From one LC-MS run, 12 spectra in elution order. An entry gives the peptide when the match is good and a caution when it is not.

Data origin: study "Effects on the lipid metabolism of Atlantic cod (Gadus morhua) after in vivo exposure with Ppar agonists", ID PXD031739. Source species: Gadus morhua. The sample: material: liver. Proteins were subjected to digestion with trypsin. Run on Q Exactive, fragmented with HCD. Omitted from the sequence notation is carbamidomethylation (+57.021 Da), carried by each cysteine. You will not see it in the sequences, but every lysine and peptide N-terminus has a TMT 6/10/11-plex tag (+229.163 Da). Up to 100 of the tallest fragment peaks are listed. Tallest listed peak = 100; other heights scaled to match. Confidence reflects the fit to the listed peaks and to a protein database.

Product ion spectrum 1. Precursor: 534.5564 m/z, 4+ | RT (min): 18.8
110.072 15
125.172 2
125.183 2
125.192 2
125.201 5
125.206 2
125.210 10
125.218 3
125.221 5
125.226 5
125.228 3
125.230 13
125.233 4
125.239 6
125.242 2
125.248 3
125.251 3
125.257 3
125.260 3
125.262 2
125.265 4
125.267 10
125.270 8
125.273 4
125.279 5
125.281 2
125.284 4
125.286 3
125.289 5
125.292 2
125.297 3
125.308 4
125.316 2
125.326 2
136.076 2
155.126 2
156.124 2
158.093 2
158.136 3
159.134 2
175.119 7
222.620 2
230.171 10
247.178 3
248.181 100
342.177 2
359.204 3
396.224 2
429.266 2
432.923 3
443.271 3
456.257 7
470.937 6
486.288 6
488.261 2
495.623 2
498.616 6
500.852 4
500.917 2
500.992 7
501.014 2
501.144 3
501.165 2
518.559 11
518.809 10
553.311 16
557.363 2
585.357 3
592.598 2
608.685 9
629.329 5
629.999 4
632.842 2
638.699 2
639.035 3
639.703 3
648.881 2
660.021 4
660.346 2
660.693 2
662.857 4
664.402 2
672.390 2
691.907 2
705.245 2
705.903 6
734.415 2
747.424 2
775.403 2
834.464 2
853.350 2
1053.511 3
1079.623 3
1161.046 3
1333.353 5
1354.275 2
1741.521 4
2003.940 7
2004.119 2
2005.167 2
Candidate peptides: no reliable match

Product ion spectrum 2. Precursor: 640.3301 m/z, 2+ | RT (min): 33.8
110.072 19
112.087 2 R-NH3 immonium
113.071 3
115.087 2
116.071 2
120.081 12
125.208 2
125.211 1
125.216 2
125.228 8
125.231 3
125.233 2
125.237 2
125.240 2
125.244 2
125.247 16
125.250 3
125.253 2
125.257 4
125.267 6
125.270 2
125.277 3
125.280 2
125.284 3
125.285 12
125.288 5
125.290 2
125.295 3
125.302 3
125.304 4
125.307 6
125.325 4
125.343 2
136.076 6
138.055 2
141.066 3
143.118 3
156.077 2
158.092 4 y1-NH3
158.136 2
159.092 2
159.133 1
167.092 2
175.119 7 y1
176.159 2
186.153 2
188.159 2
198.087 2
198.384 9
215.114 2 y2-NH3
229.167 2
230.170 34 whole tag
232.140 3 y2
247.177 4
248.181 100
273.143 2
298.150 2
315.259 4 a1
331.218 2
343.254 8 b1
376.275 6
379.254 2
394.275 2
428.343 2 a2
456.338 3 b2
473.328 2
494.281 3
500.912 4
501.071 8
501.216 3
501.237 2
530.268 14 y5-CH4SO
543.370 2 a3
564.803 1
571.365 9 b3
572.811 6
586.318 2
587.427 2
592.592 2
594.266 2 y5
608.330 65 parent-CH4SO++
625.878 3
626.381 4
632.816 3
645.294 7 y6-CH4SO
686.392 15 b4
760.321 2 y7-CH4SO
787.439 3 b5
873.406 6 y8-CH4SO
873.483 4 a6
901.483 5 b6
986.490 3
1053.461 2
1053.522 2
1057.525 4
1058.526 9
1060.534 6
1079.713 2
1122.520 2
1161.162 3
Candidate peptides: {"LIDDTNM[Oxidation]GR": 0.90}
Precursor mass error: +1.2 ppm; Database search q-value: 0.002

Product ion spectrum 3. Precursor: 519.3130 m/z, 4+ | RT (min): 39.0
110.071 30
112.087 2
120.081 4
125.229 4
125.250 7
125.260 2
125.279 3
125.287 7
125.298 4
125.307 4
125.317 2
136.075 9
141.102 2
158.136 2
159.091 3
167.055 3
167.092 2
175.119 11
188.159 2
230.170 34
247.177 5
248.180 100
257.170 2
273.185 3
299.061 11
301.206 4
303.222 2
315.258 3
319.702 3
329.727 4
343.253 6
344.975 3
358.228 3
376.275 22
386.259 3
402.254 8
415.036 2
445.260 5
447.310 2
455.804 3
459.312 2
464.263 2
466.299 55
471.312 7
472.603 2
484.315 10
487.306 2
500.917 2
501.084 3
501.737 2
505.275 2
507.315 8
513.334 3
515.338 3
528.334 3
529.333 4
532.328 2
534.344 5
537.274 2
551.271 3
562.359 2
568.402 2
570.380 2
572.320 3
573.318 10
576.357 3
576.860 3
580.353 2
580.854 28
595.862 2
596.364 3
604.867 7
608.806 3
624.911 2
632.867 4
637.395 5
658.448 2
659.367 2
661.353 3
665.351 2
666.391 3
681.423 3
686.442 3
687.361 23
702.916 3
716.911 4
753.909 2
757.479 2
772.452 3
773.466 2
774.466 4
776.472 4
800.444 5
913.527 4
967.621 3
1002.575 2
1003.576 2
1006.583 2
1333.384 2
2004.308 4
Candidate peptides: none found

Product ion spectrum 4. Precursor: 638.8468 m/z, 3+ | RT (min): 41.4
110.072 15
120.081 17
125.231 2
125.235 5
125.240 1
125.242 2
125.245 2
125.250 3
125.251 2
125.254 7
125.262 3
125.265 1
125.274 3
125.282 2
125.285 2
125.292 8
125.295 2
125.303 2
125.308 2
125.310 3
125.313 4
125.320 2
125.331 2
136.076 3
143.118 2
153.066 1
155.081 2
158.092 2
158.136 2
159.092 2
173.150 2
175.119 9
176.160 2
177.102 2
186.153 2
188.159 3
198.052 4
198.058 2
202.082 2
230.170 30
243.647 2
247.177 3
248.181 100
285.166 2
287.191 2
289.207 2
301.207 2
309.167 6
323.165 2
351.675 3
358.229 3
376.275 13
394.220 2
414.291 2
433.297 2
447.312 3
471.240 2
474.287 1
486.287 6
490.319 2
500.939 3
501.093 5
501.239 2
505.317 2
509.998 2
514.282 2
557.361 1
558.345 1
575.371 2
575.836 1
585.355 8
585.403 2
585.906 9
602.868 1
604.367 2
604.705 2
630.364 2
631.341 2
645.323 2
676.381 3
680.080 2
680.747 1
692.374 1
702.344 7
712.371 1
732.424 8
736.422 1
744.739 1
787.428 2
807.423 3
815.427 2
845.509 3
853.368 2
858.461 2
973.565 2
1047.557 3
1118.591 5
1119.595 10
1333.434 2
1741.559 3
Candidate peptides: not identified

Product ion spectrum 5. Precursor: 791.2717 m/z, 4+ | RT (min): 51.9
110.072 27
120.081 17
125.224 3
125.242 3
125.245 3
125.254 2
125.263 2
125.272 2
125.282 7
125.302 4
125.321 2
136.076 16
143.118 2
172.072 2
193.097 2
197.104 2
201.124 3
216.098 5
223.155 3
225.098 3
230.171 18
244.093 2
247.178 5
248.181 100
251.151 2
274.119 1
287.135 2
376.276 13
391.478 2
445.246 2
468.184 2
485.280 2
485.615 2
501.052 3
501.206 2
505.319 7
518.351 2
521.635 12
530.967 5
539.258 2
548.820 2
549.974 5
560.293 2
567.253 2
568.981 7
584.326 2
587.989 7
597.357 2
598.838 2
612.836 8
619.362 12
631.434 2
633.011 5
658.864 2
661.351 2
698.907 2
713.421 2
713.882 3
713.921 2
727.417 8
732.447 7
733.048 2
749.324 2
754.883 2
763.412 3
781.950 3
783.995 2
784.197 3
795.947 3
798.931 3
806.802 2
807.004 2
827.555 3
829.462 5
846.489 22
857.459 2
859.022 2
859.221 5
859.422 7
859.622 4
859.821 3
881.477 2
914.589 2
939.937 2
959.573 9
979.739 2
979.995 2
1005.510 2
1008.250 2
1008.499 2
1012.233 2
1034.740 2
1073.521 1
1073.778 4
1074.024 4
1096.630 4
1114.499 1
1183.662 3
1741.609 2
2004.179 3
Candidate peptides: no confident match

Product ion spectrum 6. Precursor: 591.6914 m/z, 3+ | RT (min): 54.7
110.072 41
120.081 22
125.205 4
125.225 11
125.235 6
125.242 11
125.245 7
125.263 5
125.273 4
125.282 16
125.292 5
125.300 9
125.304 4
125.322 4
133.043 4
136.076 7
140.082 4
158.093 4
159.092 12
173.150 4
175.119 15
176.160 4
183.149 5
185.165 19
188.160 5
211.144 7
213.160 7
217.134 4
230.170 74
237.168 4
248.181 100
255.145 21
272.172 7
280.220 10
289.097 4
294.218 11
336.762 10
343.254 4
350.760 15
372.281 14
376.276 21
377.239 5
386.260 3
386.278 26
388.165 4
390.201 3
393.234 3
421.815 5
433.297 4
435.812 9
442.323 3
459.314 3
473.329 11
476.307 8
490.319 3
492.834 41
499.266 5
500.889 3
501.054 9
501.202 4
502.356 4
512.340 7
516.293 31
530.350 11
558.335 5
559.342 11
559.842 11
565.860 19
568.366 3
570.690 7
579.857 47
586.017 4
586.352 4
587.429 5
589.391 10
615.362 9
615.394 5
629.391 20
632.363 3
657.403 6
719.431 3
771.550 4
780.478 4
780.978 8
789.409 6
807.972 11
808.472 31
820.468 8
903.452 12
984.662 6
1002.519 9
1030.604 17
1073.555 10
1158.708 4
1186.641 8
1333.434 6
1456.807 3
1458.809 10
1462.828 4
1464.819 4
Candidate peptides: unassigned

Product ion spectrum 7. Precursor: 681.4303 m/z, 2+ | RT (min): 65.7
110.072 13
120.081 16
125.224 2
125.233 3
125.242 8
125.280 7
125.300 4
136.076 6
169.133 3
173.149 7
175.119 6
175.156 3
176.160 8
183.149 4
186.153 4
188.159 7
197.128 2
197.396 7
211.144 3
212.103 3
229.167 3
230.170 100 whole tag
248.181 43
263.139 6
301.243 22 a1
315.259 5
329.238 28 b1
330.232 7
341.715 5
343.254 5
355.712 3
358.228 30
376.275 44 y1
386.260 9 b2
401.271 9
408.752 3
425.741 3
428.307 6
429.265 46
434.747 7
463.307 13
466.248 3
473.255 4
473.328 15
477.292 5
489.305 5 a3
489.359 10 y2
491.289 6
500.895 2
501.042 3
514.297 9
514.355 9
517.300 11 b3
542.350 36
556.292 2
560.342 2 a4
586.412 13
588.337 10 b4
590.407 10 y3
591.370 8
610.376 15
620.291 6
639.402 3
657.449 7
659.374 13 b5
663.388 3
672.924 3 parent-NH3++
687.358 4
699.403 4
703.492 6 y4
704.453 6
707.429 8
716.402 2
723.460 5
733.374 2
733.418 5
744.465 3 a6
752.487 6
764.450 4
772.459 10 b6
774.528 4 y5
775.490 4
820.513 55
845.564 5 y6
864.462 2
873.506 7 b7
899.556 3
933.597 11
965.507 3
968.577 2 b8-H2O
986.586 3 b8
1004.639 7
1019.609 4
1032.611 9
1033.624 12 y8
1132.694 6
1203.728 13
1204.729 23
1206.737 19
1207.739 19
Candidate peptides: {"VGMAALTLK": 0.95}
Precursor mass error: -4.2 ppm; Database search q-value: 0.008
Probable second peptide in the scan: QALPLFSK, charge 2, m/z 681.43; its peaks: 429.27 b2, 463.31 y2, 542.35 b3, 610.38 y3, 639.40 b4, 723.46 y4, 752.49 b5, 820.51 y5, 899.56 b6, 933.60 y6, 1004.64 y7

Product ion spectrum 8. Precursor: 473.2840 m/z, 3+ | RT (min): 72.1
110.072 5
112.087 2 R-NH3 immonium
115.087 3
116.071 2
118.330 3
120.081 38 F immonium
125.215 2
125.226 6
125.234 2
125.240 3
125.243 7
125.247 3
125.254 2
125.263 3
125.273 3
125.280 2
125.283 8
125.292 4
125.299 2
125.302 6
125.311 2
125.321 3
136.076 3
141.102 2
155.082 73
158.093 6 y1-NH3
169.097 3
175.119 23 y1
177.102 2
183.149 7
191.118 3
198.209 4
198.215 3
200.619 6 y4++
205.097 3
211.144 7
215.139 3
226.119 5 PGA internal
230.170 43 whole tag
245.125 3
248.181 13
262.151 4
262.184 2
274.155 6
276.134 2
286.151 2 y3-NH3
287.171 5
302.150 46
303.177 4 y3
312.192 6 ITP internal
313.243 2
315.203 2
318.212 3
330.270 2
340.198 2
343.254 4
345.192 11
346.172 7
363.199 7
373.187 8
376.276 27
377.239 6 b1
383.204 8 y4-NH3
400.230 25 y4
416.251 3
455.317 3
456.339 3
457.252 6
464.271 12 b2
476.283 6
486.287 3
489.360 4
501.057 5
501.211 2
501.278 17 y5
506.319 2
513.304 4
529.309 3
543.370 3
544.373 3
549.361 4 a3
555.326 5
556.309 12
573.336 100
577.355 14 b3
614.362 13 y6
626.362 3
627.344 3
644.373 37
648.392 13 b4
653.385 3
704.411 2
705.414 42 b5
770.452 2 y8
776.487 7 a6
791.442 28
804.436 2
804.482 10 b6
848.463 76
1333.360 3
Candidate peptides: {"FSLAGVITPGAR": 0.99}
Precursor mass error: +0.7 ppm; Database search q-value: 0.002

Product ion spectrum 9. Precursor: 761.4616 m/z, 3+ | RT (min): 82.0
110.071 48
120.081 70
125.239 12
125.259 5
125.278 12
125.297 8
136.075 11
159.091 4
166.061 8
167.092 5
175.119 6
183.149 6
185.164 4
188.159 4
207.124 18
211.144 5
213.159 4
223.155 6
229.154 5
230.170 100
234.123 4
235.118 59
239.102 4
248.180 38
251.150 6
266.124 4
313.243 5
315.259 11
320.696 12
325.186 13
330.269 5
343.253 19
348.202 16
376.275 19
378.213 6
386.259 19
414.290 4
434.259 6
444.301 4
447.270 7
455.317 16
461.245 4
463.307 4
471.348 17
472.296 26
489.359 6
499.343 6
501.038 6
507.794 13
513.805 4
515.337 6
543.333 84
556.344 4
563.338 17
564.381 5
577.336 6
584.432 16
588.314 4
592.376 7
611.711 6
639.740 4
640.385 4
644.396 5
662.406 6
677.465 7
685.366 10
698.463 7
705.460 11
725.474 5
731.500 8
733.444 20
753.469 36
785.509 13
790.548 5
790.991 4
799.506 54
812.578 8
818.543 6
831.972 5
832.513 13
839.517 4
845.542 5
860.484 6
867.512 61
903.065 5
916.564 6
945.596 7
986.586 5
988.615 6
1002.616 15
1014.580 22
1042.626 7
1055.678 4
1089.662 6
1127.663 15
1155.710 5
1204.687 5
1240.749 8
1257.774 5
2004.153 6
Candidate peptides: no peptide assigned

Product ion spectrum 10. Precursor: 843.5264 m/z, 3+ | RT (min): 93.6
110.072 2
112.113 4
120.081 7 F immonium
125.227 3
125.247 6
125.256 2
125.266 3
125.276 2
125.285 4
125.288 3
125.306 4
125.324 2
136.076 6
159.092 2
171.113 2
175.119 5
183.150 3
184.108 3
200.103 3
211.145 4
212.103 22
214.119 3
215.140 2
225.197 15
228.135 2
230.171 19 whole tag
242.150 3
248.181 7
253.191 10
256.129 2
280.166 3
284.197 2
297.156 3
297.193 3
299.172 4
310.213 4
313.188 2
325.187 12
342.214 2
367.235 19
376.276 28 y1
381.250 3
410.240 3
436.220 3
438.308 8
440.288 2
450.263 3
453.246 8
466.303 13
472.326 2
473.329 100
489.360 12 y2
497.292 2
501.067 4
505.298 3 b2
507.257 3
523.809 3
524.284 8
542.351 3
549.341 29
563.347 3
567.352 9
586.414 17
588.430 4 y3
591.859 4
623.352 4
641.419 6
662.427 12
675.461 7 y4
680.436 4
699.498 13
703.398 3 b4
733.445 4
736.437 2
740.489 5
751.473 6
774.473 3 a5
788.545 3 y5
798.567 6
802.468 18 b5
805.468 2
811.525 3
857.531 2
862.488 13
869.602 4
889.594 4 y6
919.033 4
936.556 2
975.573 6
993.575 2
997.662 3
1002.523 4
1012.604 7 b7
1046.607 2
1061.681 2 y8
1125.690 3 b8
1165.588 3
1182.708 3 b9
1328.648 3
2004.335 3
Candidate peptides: {"QFPTVPLLGLTATATLSVLK": 0.90}
Precursor mass error: +7.1 ppm; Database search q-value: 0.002

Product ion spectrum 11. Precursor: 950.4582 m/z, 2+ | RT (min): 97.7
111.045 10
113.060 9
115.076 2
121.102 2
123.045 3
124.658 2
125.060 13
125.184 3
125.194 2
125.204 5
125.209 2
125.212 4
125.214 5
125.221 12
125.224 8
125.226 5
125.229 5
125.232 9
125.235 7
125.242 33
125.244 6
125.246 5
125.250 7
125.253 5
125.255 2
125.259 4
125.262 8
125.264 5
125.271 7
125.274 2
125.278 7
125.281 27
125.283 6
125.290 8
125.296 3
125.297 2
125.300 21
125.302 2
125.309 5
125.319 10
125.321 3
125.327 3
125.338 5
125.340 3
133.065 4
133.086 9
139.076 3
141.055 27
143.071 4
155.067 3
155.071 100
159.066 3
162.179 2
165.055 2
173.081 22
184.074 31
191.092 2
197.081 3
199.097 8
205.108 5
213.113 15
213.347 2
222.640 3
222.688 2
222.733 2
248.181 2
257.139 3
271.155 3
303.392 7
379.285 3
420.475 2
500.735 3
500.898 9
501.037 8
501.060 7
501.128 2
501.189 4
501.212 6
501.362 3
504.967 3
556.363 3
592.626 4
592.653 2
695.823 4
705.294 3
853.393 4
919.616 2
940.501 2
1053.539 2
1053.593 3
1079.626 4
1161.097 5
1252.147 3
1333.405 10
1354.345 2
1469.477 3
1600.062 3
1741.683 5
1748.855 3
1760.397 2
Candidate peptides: no confident match

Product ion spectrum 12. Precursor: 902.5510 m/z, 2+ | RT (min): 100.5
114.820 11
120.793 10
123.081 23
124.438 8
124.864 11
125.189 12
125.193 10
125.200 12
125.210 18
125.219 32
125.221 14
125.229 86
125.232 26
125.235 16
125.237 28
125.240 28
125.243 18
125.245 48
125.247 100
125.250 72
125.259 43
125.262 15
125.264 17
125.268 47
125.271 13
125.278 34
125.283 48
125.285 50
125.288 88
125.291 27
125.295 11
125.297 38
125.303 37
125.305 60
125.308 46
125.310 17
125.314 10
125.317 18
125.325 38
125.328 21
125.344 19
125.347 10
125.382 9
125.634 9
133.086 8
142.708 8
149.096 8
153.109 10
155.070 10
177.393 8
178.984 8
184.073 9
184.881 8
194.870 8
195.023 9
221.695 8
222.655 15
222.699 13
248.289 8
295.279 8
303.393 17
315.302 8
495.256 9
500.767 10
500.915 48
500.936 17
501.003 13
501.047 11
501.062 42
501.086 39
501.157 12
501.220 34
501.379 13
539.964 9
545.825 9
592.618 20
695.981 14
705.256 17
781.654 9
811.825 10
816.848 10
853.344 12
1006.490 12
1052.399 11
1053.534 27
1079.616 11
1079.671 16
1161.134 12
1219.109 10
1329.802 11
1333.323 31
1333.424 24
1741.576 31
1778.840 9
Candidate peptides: not identified